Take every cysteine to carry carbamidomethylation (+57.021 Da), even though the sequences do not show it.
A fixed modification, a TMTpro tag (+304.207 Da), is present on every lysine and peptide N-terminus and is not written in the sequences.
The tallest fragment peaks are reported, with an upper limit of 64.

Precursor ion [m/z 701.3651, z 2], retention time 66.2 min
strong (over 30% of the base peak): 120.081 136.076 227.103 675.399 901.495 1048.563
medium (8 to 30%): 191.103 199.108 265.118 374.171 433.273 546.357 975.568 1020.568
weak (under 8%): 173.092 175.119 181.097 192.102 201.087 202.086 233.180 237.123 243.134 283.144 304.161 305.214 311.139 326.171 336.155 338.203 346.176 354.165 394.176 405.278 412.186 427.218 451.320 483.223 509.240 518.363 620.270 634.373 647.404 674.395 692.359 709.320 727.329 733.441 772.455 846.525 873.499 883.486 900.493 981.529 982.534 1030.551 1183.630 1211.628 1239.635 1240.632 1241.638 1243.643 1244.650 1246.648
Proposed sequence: QLEPEFYTA (prob. 99%)
Mods: only the fixed ones | Formula: C59[13C]7H97N11[15N]2O20 | Error: +0.6 ppm | Matched intensity: 87% | Bonds covered: 7 of 8 | From protein: Ral GTPase-activating protein subunit beta (Ralgapb, Q8BQZ4) | Position in protein: 1464-1472 | Residues whose order the peaks leave open: T8-A9
Peak assignments: y2 at 191.103; y3 at 354.165; y6 at 727.329; b1 at 433.273; b2 at 546.357; b3 at 675.399; b4 at 772.455; b5 at 901.495; b6 at 1048.563; b7 at 1211.628; y2-H2O at 173.092; y3-H2O at 336.155; y4-H2O at 483.223; y6-H2O at 709.320; b5-H2O at 883.486; b6-H2O at 1030.551; a1 at 405.278; a2 at 518.363; a3 at 647.404; a5 at 873.499; a6 at 1020.568; a7 at 1183.630; p-H2O(2+) at 692.359; EP-CO internal at 199.108; EP internal at 227.103; YT-CO internal at 237.123; LE internal at 243.134; YT internal at 265.118; FY-CO internal at 283.144; FY internal at 311.139; PEF internal at 374.171; FYT-H2O internal at 394.176; FYT internal at 412.186; immonium F at 120.081; immonium Y at 136.076; intact tag at 305.214

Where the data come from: Biological source: Mus musculus. Experimental condition: extract: streptavidin-enriched biotinylated proteins; fraction: fraction 3. Enzyme used for proteolysis: trypsin. Spectra were acquired by HCD fragmentation.